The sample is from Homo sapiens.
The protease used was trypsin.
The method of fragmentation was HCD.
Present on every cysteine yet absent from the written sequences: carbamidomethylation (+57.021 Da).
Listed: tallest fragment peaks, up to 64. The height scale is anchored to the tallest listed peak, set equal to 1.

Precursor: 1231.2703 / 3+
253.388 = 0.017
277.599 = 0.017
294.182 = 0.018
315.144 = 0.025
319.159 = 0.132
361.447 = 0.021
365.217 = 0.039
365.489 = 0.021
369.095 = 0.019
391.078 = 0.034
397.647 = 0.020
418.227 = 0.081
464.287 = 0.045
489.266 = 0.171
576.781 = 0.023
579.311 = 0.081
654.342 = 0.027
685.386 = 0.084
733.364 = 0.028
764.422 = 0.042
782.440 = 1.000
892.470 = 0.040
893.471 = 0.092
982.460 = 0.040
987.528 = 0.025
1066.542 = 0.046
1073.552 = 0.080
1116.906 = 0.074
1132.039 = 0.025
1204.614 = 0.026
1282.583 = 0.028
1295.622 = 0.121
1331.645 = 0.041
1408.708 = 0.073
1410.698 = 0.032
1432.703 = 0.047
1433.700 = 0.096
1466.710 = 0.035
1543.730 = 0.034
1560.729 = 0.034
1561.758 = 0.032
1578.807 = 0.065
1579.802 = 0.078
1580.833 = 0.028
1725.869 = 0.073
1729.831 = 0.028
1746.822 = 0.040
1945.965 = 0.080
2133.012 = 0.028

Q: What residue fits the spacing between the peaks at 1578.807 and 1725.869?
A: A residue mass of 147.068, that of phenylalanine (F), matches the observed gap of 147.062.

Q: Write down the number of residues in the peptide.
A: A total of 32 residues.

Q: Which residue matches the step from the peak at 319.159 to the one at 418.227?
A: That is a gap of 99.068, so it matches valine (V) (residue mass 99.068).

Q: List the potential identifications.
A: LAEPQLREENDLGLFGYWQTEEYQPPVAVDGK (confidence 0.99)

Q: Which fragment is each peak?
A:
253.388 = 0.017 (?)
277.599 = 0.017 (?)
294.182 = 0.018 (internal-PPV)
315.144 = 0.025 (internal-WQ)
319.159 = 0.132 (y3)
361.447 = 0.021 (?)
365.217 = 0.039 (internal-PPVA)
365.489 = 0.021 (?)
369.095 = 0.019 (?)
391.078 = 0.034 (?)
397.647 = 0.020 (?)
418.227 = 0.081 (y4)
464.287 = 0.045 (internal-PPVAV)
489.266 = 0.171 (y5)
576.781 = 0.023 (?)
579.311 = 0.081 (internal-PPVAVD)
654.342 = 0.027 (?)
685.386 = 0.084 (y7)
733.364 = 0.028 (b13(2+))
764.422 = 0.042 (y8-H2O)
782.440 = 1.000 (y8)
892.470 = 0.040 (?)
893.471 = 0.092 (y9-NH3)
982.460 = 0.040 (?)
987.528 = 0.025 (?)
1066.542 = 0.046 (b9)
1073.552 = 0.080 (y10)
1116.906 = 0.074 (?)
1132.039 = 0.025 (?)
1204.614 = 0.026 (?)
1282.583 = 0.028 (?)
1295.622 = 0.121 (b11)
1331.645 = 0.041 (y12)
1408.708 = 0.073 (b12)
1410.698 = 0.032 (?)
1432.703 = 0.047 (y13)
1433.700 = 0.096 (?)
1466.710 = 0.035 (?)
1543.730 = 0.034 (y14-NH3)
1560.729 = 0.034 (y14)
1561.758 = 0.032 (b14-NH3)
1578.807 = 0.065 (b14)
1579.802 = 0.078 (b14+i)
1580.833 = 0.028 (?)
1725.869 = 0.073 (b15)
1729.831 = 0.028 (y15-NH3)
1746.822 = 0.040 (y15)
1945.965 = 0.080 (b17)
2133.012 = 0.028 (?)

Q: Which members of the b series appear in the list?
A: b9, b11, b12, b13, b14, b15 and b17.

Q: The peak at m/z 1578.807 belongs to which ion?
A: That's b14 at m/z 1578.807, in other words the first 14 residues (LAEPQLREENDLGL), charge 1+.

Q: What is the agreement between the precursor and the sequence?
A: Calc. m/z 1231.2687, error +1.3 ppm.